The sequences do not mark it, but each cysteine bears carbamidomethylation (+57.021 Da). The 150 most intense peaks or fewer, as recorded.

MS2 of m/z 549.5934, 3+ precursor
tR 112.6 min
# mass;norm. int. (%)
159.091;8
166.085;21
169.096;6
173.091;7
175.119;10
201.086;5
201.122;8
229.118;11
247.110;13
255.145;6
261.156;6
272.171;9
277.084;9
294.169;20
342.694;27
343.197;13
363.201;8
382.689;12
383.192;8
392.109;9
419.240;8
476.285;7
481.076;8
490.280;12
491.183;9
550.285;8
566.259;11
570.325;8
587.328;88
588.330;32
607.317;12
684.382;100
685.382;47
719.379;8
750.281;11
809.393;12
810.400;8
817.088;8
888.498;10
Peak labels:
mz,ion
175.119,y1
272.171,y2
419.240,y3
490.280,y4
587.328,y5
294.169,y5^2+
684.382,y6
342.694,y6^2+
247.110,b2
491.183,b4
750.281,b7
255.145,y2-NH3
169.096,internal-PA
277.084,internal-M(ox)E
392.109,internal-M(ox)ED
343.197,y6^2+ iso1
588.330,y5 iso1
685.382,y6 iso1
Likeliest peptide: VM(ox)EDMAGVNPPAFPR
Chance of being right: 98%
Also possible: none found
Modified residues: oxidation on M2
Molecular formula: C71H111N19O22S2
Calculated monoisotopic mass: 1645.7592 Da
Intensity explained: 69%
Order not fixed by the main ion series: V1-M2, E3-D4, M5-G7, V8-N9

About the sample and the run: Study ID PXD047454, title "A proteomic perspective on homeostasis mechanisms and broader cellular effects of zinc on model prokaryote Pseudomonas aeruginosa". The sample under study is from Pseudomonas aeruginosa PAO1. Cell pellets lysed in HEPES/SDS, benzonase, DTT/iodoacetamide, magnetic bead (SP3-like) clean-up, trypsin digestion; C18 nanoLC 240-min gradient on Q Exactive, DDA top10 and DIA 24 m/z windows. Sample details: material: cells; medium: M9 minimal medium; time: 16 h (mid-log phase). The protease used was trypsin. Spectrometer: Q Exactive.